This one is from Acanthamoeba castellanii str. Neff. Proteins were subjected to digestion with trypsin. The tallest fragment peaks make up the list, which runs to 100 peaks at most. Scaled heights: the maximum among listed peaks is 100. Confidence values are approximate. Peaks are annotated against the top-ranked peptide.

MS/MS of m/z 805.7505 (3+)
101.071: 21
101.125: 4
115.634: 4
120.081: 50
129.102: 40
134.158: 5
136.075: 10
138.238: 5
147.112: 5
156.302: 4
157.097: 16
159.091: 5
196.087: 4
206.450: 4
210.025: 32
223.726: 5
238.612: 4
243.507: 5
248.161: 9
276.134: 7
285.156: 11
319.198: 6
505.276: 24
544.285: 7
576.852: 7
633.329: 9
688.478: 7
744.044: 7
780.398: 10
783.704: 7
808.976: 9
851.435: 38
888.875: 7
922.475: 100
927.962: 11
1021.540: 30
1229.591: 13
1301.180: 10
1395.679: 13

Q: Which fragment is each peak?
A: 101.071 = immonium Q, 120.081 = immonium F, 129.102 = a2, 136.075 = immonium Y, 147.112 = y1, 157.097 = b2, 159.091 = immonium W, 248.161 = y2, 276.134 = int FQ, 285.156 = b3, 319.198 = y3, 505.276 = y4, 544.285 = b5-NH3, 633.329 = y5, 780.398 = y6, 851.435 = y7, 922.475 = y8, 927.962 = y16 2+, 1021.540 = y9

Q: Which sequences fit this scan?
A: GVQYLNEIKDSFVAAFQWATK [99%]

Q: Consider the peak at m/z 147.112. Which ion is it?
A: That's y1 at m/z 147.112, in other words the last residue (K), charge 1+.

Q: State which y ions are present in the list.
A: y1, y2, y3, y4, y5, y6, y7, y8, y9 and y16.

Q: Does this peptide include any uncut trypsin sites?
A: 1 left uncut: after K9.

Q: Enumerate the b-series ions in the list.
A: b2 and b3.